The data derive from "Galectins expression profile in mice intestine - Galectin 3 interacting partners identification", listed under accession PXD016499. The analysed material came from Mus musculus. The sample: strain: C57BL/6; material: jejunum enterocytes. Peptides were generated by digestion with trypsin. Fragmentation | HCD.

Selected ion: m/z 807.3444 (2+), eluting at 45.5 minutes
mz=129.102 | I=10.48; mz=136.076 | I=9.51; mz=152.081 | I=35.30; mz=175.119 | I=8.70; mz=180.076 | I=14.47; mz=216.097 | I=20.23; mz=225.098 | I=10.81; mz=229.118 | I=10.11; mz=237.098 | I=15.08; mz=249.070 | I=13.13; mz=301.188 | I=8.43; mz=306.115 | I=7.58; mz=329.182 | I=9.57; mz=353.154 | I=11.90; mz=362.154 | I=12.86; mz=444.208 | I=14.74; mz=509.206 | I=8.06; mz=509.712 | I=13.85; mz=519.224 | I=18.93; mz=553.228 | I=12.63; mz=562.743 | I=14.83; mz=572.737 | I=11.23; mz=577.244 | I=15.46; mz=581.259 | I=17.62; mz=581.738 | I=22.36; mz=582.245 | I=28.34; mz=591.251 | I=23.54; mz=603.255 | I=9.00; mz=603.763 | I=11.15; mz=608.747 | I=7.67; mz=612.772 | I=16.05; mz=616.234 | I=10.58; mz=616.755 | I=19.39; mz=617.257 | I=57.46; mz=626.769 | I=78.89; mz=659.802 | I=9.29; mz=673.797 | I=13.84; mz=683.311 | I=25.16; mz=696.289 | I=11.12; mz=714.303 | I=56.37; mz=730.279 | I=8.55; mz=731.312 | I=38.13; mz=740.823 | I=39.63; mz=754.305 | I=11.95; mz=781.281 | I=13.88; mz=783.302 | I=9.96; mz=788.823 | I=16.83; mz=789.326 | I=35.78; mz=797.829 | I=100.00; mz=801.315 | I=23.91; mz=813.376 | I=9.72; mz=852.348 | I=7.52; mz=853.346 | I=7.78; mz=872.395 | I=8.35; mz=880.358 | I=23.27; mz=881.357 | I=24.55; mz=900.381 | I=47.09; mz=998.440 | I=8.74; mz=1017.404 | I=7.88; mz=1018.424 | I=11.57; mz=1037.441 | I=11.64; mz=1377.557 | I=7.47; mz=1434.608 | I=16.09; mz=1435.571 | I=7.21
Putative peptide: (ac)-HGSYENAVHSGALDD
Match confidence: 0.55
Close rivals: -
Observed mass: 1612.674 Da
Identified fragments:
mz=129.102 | I=10.48 | id=unknown; mz=136.076 | I=9.51 | id=Imm-Y; mz=152.081 | I=35.30 | id=a_1; mz=175.119 | I=8.70 | id=unknown; mz=180.076 | I=14.47 | id=b_1; mz=216.097 | I=20.23 | id=internal SGA; mz=225.098 | I=10.81 | id=internal HS; mz=229.118 | I=10.11 | id=internal LD; mz=237.098 | I=15.08 | id=b_2; mz=249.070 | I=13.13 | id=y_2; mz=301.188 | I=8.43 | id=unknown; mz=306.115 | I=7.58 | id=b_3-H2O; mz=329.182 | I=9.57 | id=internal SGAL; mz=353.154 | I=11.90 | id=internal HSGA; mz=362.154 | I=12.86 | id=y_3; mz=444.208 | I=14.74 | id=unknown; mz=509.206 | I=8.06 | id=unknown; mz=509.712 | I=13.85 | id=unknown; mz=519.224 | I=18.93 | id=b_9++; mz=553.228 | I=12.63 | id=unknown; mz=562.743 | I=14.83 | id=b_10++; mz=572.737 | I=11.23 | id=unknown; mz=577.244 | I=15.46 | id=y_6; mz=581.259 | I=17.62 | id=unknown; mz=581.738 | I=22.36 | id=unknown; mz=582.245 | I=28.34 | id=b_11-H2O++; mz=591.251 | I=23.54 | id=b_11++; mz=603.255 | I=9.00 | id=unknown; mz=603.763 | I=11.15 | id=unknown; mz=608.747 | I=7.67 | id=unknown; mz=612.772 | I=16.05 | id=unknown; mz=616.234 | I=10.58 | id=b_5; mz=616.755 | I=19.39 | id=unknown; mz=617.257 | I=57.46 | id=unknown; mz=626.769 | I=78.89 | id=b_12++; mz=659.802 | I=9.29 | id=unknown; mz=673.797 | I=13.84 | id=unknown; mz=683.311 | I=25.16 | id=b_13++; mz=696.289 | I=11.12 | id=y_7-H2O; mz=714.303 | I=56.37 | id=y_7; mz=730.279 | I=8.55 | id=b_6; mz=731.312 | I=38.13 | id=unknown; mz=740.823 | I=39.63 | id=b_14++; mz=754.305 | I=11.95 | id=unknown; mz=781.281 | I=13.88 | id=unknown; mz=783.302 | I=9.96 | id=b_7-H2O; mz=788.823 | I=16.83 | id=unknown; mz=789.326 | I=35.78 | id=unknown; mz=797.829 | I=100.00 | id=unknown; mz=801.315 | I=23.91 | id=b_7; mz=813.376 | I=9.72 | id=y_8; mz=852.348 | I=7.52 | id=unknown; mz=853.346 | I=7.78 | id=unknown; mz=872.395 | I=8.35 | id=unknown; mz=880.358 | I=23.27 | id=unknown; mz=881.357 | I=24.55 | id=unknown; mz=900.381 | I=47.09 | id=b_8; mz=998.440 | I=8.74 | id=unknown; mz=1017.404 | I=7.88 | id=unknown; mz=1018.424 | I=11.57 | id=unknown; mz=1037.441 | I=11.64 | id=b_9; mz=1377.557 | I=7.47 | id=unknown; mz=1434.608 | I=16.09 | id=y_14; mz=1435.571 | I=7.21 | id=unknown